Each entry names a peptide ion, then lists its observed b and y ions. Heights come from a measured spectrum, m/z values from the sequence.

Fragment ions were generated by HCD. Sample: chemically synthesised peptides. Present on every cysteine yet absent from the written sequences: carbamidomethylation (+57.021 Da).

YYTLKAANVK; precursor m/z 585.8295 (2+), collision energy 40
147.11(100.00) "y1"
246.18(15.92) "y2"
315.70(11.25) "y6(2+)"
327.13(68.80) "b2"
360.22(18.05) "y3"
422.77(20.56) "y8(2+)"
428.18(35.60) "b3"
431.26(38.11) "y4"
502.30(83.54) "y5"
504.30(7.89) "y9(2+)"
630.39(80.47) "y6"
743.48(28.96) "y7"
844.53(59.72) "y8"
1007.59(9.08) "y9"

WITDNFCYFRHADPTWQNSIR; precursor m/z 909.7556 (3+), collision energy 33
175.12(11.53) "y1"
288.20(2.01) "y2"
300.17(13.59) "b2"
375.24(2.44) "y3"
401.22(4.27) "b3"
617.34(5.40) "y5"
630.29(1.62) "b5"
740.87(5.28) "y12(2+)"
803.42(3.74) "y6"
814.41(3.29) "y13(2+)"
863.88(2.98) "b13(2+)"
895.94(3.81) "y14(2+)"
975.96(11.75) "y15(2+)"
1001.52(100.00) "y8"
1049.49(7.94) "y16(2+)"
1106.51(21.20) "y17(2+)"
1116.54(6.13) "y9"
1164.02(12.04) "y18(2+)"
1187.58(4.23) "y10"
1214.55(45.43) "y19(2+)"
1271.09(7.84) "y20(2+)"
1324.64(3.45) "y11"
1540.68(3.67) "b11"

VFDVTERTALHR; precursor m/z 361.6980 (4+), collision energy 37
156.59(2.39) "y2(2+)"
175.12(100.00) "y1"
213.13(2.13) "y3(2+)"
247.14(1.16) "b2"
248.65(0.79) "y4(2+)"
312.18(19.82) "y2"
377.23(17.54) "y6(2+)"
425.26(14.06) "y3"
441.75(13.33) "y7(2+)"
492.27(53.42) "y8(2+)"
496.30(17.97) "y4"
541.81(34.08) "y9(2+)"
597.35(29.37) "y5"
599.32(33.84) "y10(2+)"
882.49(1.14) "y7"

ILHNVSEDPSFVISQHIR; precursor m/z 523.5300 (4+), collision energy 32
175.12(21.23) "y1"
213.13(5.25) "y3(2+)"
214.12(3.31) "y5(3+)"
227.18(5.45) "b2"
239.64(1.37) "b4(2+)"
277.16(1.23) "y4(2+)"
288.20(17.57) "y2"
289.18(1.56) "b5(2+)"
320.68(16.20) "y5(2+)"
332.69(7.76) "b6(2+)"
333.86(1.16) "y8(3+)"
362.87(0.55) "y9(3+)"
364.23(31.01) "b3"
377.22(32.98) "y6(2+)"
395.22(75.59) "y10(3+)"
397.21(5.51) "b7(2+)"
425.26(30.54) "y3"
426.76(27.05) "y7(2+)"
433.57(3.24) "y11(3+)"
454.73(15.34) "b8(2+)"
478.28(27.47) "b4"
500.29(32.20) "y8(2+)"
503.25(2.40) "b9(2+)"
543.81(37.21) "y9(2+)"
546.77(1.54) "b10(2+)"
553.32(21.00) "y4"
577.35(36.21) "b5"
592.33(70.07) "y10(2+)"
640.35(100.00) "y5"
649.85(9.40) "y11(2+)"
660.01(0.56) "y17(3+)"
664.38(14.43) "b6"
714.37(2.83) "y12(2+)"
753.44(85.45) "y6"
757.88(1.70) "y13(2+)"
793.42(10.27) "b7"
852.51(34.42) "y7"
864.44(0.75) "y15(2+)"
908.45(26.98) "b8"
999.57(13.18) "y8"
1086.61(11.92) "y9"
1092.53(1.26) "b10"
1183.66(1.27) "y10"

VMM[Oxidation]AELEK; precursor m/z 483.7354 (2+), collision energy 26
147.11(7.14) "y1"
231.12(23.73) "b2"
276.16(3.63) "y2"
368.68(6.60) "y6(2+)"
378.15(5.41) "b3"
389.24(6.51) "y3"
434.20(57.91) "y7(2+)"
449.19(1.12) "b4"
518.28(5.10) "y4"
578.23(1.85) "b5"
589.32(32.96) "y5"
691.32(1.10) "b6"
736.35(100.00) "y6"
820.36(0.87) "b7"
867.40(38.79) "y7"

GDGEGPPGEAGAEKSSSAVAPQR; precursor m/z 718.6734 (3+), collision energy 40
173.06(55.62) "b2"
175.12(100.00) "y1"
230.08(42.60) "b3"
359.12(14.71) "b4"
400.23(60.25) "y3"
471.27(63.18) "y4"
570.34(57.62) "y5"
641.37(38.13) "y6"
728.40(37.67) "y7"
815.44(49.34) "y8"
821.41(82.03) "y17(2+)"
869.94(75.44) "y18(2+)"
898.45(20.32) "y19(2+)"
902.47(96.29) "y9"
1030.56(39.70) "y10"
1159.61(23.90) "y11"
1230.64(19.21) "y12"
1287.67(37.60) "y13"
1358.70(21.84) "y14"
1544.77(18.07) "y16"
1641.82(17.36) "y17"

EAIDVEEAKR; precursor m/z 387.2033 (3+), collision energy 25
175.12(2.52) "y1"
187.63(1.57) "y3(2+)"
201.09(1.74) "b2"
252.15(0.67) "y4(2+)"
303.21(1.30) "y2"
316.67(10.22) "y5(2+)"
366.21(24.87) "y6(2+)"
374.25(4.46) "y3"
423.72(100.00) "y7(2+)"
480.26(22.75) "y8(2+)"
503.29(10.11) "y4"
515.78(2.91) "y9(2+)"
528.27(0.09) "b5"
632.34(18.40) "y5"
657.31(0.09) "b6"
731.40(3.04) "y6"
846.43(3.60) "y7"

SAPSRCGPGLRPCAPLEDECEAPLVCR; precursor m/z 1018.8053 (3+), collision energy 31
159.08(2.27) "b2"
175.12(18.51) "y1"
335.15(6.37) "y2"
434.22(3.47) "y3"
499.26(7.65) "b5"
547.30(1.22) "y4"
570.29(24.83) "b11(2+)"
644.35(20.31) "y5"
659.29(2.30) "b6"
698.83(3.97) "b13(2+)"
715.39(28.96) "y6"
734.35(9.05) "b14(2+)"
794.36(4.58) "y13(2+)"
839.42(1.18) "b16(2+)"
844.43(5.40) "y7"
903.94(16.76) "b17(2+)"
958.42(4.04) "y16(2+)"
961.45(100.00) "b18(2+)"
983.47(8.61) "b10"
1004.47(21.57) "y8"
1025.98(11.96) "b19(2+)"
1133.51(38.82) "y9"
1170.05(4.17) "y20(2+)"
1198.56(5.22) "y21(2+)"
1206.03(9.52) "b22(2+)"
1248.53(9.62) "y10"
1278.58(4.91) "y22(2+)"
1311.10(3.66) "b24(2+)"
1377.58(1.75) "y11"
1440.65(3.99) "b26(2+)"
1587.71(5.55) "y13"

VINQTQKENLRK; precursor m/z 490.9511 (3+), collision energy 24
147.11(0.71) "y1"
213.16(9.03) "b2"
265.67(0.40) "y4(2+)"
327.20(0.75) "b3"
394.24(0.46) "y6(2+)"
416.30(0.42) "y3"
455.26(0.34) "b4"
508.80(5.47) "y8(2+)"
530.34(1.01) "y4"
572.83(4.88) "y9(2+)"
629.85(100.00) "y10(2+)"
659.38(0.67) "y5"
662.87(0.50) "b11(2+)"
686.39(21.63) "y11(2+)"
787.48(0.45) "y6"
915.54(0.44) "y7"
941.51(0.27) "b8"

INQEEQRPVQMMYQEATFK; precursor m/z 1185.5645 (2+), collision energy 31
147.11(35.96) "y1"
228.13(27.49) "b2"
294.18(97.41) "y2"
395.23(93.60) "y3"
466.27(83.64) "y4"
595.31(54.88) "y5"
677.33(61.28) "b11(2+)"
742.85(29.32) "b12(2+)"
824.38(24.12) "b13(2+)"
878.93(26.90) "y14(2+)"
886.43(28.10) "y7"
898.44(100.00) "b7"
943.45(25.20) "y15(2+)"
952.94(41.58) "b15(2+)"
1094.56(56.15) "b9"
1129.02(39.40) "y18(2+)"
1222.62(40.06) "b10"
1353.66(51.07) "b11"
1472.69(34.74) "y12"
1484.70(48.95) "b12"
1647.76(37.13) "b13"
1904.86(39.94) "b15"
1975.90(40.92) "b16"

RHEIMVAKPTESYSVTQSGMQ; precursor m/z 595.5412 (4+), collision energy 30
147.08(100.00) "y1"
278.12(22.06) "y2"
334.17(7.15) "b5(2+)"
422.17(14.23) "y4"
423.21(8.25) "b3"
536.29(16.86) "b4"
610.65(15.11) "b16(3+)"
646.84(11.50) "b11(2+)"
651.28(8.37) "y6"
667.33(26.20) "b5"
682.34(10.88) "b18(3+)"
690.36(22.31) "b12(2+)"
750.35(7.93) "y7"
766.40(24.21) "b6"
771.89(20.79) "b13(2+)"
815.41(41.09) "b14(2+)"
837.44(32.13) "b7"
864.94(16.94) "b15(2+)"
915.46(8.81) "b16(2+)"
965.53(15.61) "b8"
1043.50(7.29) "y19(2+)"

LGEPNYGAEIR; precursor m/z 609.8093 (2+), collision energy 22
171.11(11.39) "b2"
175.12(2.29) "y1"
288.20(5.07) "y2"
300.16(22.27) "b3"
354.69(0.05) "y6(2+)"
397.21(0.80) "b4"
411.71(0.79) "y7(2+)"
417.25(2.46) "y3"
460.24(100.00) "y8(2+)"
488.28(1.89) "y4"
511.25(1.31) "b5"
524.76(7.32) "y9(2+)"
545.30(13.93) "y5"
553.27(1.83) "y10(2+)"
674.31(2.73) "b6"
708.37(3.53) "y6"
731.34(0.35) "b7"
802.37(0.45) "b8"
822.41(2.11) "y7"
919.46(24.17) "y8"
931.42(0.86) "b9"
1044.50(0.41) "b10"
1048.51(0.70) "y9"
1105.53(2.60) "y10"

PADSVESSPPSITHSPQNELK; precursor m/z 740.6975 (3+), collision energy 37
147.11(24.58) "y1"
169.10(42.90) "b2"
260.20(25.68) "y2"
284.12(100.00) "b3"
371.16(48.05) "b4"
389.24(3.79) "y3"
470.22(9.55) "b5"
476.75(4.43) "y8(2+)"
503.28(10.97) "y4"
527.27(3.29) "y9(2+)"
599.27(10.94) "b6"
627.33(1.94) "y11(2+)"
631.34(2.71) "y5"
675.85(12.26) "y12(2+)"
686.30(4.42) "b7"
724.38(65.14) "y13(2+)"
728.39(57.91) "y6"
767.90(4.97) "y14(2+)"
773.33(7.93) "b8"
811.41(4.10) "y15(2+)"
815.43(33.89) "y7"
875.93(2.94) "y16(2+)"
952.48(18.66) "y8"
1053.53(18.84) "y9"
1166.62(5.51) "y10"
1253.65(6.35) "y11"
1350.70(17.76) "y12"
1447.75(12.88) "y13"
1534.79(3.81) "y14"